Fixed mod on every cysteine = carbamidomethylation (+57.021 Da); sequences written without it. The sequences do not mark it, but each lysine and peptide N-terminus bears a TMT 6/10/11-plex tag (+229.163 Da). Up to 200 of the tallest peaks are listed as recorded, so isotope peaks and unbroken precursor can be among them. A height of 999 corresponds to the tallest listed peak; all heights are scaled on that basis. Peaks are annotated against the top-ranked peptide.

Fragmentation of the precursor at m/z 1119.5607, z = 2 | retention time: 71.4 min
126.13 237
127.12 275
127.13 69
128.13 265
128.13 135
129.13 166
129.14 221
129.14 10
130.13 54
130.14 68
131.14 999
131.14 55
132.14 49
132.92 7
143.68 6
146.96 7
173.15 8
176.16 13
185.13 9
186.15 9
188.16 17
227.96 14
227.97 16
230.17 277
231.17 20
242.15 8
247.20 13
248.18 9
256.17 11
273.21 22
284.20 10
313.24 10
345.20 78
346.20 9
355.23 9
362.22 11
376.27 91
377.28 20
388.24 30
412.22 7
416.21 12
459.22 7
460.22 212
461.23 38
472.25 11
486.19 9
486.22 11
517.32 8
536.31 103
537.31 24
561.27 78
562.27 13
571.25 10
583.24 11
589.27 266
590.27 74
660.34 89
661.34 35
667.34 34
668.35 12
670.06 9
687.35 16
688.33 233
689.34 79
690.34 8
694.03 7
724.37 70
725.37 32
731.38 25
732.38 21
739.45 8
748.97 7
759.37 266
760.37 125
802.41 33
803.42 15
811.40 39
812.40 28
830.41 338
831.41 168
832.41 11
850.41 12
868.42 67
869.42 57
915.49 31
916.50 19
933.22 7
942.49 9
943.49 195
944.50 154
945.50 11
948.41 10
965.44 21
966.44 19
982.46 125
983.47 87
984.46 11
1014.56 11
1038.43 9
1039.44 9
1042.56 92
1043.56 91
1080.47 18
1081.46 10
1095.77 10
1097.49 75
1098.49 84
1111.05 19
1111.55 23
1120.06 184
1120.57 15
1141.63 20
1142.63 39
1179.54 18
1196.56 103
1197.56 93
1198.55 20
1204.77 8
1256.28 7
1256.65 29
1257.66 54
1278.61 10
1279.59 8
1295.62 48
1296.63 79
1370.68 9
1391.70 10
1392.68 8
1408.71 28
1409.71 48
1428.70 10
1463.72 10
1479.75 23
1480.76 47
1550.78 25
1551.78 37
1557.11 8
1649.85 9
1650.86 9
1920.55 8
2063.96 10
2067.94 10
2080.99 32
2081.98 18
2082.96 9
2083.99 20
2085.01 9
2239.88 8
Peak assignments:
126.13	tag reporter
127.12	tag reporter
127.13	tag reporter
128.13	tag reporter
128.13	tag reporter
129.13	tag reporter
129.14	tag reporter
129.14	tag reporter
130.13	tag reporter
130.14	tag reporter
131.14	tag reporter
131.14	tag reporter
132.14	tag reporter M+1
185.13	AL internal
230.17	intact tag
231.17	intact tag M+1
242.15	VAA internal
256.17	AAL internal
284.20	ALV internal
345.20	b1
346.20	b1 M+1
355.23	VAAL internal
376.27	y1
377.28	y1 M+1
460.22	b2
461.23	b2 M+1
536.31	y2
537.31	y2 M+1
561.27	a3
562.27	a3 M+1
571.25	b3-H2O
589.27	b3
590.27	b3 M+1
660.34	a4
661.34	a4 M+1
667.34	y3
668.35	y3 M+1
688.33	b4
689.34	b4 M+1
690.34	b4 M+2
724.37	y4
725.37	y4 M+1
731.38	y12-H2O 2+
759.37	b5
760.37	b5 M+1
802.41	a6
803.42	a6 M+1
811.40	y5
812.40	y5 M+1
830.41	b6
831.41	b6 M+1
832.41	b6 M+2
850.41	y6-H2O
868.42	y6
869.42	y6 M+1
915.49	a7
916.50	a7 M+1
943.49	b7
944.50	b7 M+1
945.50	b7 M+2
965.44	y7-NH3
966.44	y7-NH3 M+1
982.46	y7
983.47	y7 M+1
984.46	y7 M+2
1014.56	a8
1042.56	b8
1043.56	b8 M+1
1080.47	y8-NH3
1081.46	y8-NH3 M+1
1097.49	y8
1098.49	y8 M+1
1111.05	precursor-NH3 2+
1111.55	precursor-NH3 2+ M+1
1141.63	b9
1179.54	y9-NH3
1196.56	y9
1197.56	y9 M+1
1198.55	y9 M+2
1256.65	b10
1278.61	y10-NH3
1295.62	y10
1391.70	y11-NH3
1408.71	y11
1409.71	b12-H2O
1479.75	y12
1550.78	y13
1551.78	y13 M+1
1649.85	y14
1650.86	y14 M+1
Call: DDEVAALVVDNGSGMCK, probability 99%
PTMs: only the fixed ones | Molecular formula: C87[13C]8H158N22[15N]2O33S2 | Error: -0.2 ppm | Observed mass: 2237.107 Da | Termini: one end was not made by the enzyme | Order not fixed by the main ion series: none

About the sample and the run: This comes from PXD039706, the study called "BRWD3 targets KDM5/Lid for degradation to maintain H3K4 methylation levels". The origin of the sample is Drosophila melanogaster. The peptides come from proteins digested with trypsin. Note that the data were acquired on Orbitrap Fusion with HCD fragmentation.